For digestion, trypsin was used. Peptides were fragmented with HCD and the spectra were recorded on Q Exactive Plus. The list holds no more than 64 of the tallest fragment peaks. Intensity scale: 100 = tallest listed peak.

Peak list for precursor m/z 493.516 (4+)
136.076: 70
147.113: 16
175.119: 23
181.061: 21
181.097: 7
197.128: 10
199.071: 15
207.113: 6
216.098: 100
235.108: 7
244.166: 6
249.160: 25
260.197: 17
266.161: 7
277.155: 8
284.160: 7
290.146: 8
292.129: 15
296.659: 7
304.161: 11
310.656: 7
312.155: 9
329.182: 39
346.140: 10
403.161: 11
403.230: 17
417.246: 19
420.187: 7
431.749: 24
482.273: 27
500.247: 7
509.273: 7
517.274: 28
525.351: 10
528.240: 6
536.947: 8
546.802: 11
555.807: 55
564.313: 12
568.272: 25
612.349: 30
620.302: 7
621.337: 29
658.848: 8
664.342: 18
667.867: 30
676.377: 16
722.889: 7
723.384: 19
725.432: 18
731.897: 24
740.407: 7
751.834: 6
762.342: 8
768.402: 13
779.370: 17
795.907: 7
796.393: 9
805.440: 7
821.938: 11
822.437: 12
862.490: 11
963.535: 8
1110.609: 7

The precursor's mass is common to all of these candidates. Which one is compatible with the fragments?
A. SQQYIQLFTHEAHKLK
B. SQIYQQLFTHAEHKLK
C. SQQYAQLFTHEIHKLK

B

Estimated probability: 99%
Marked peaks: 147.11 y1, 260.20 y2, 525.35 y4, 725.43 y6, 862.49 y7, 431.75 y7²⁺, 963.54 y8, 482.27 y8²⁺, 1110.61 y9, 555.81 y9²⁺, 612.35 y10²⁺, 676.38 y11²⁺, 740.41 y12²⁺, 821.94 y13²⁺, 216.10 b2, 329.18 b3, 620.30 b5, 546.80 y9-H2O²⁺, 667.87 y11-NH3²⁺, 731.90 y12-NH3²⁺, 199.07 b2-NH3, 312.16 b3-NH3, 249.16 internal IY-CO, 266.16 internal HK, 277.16 internal IY, 292.13 internal YQ, 420.19 internal YQQ, 517.27 internal QQLF, 136.08 Imm-Y, 822.44 y13²⁺ isotope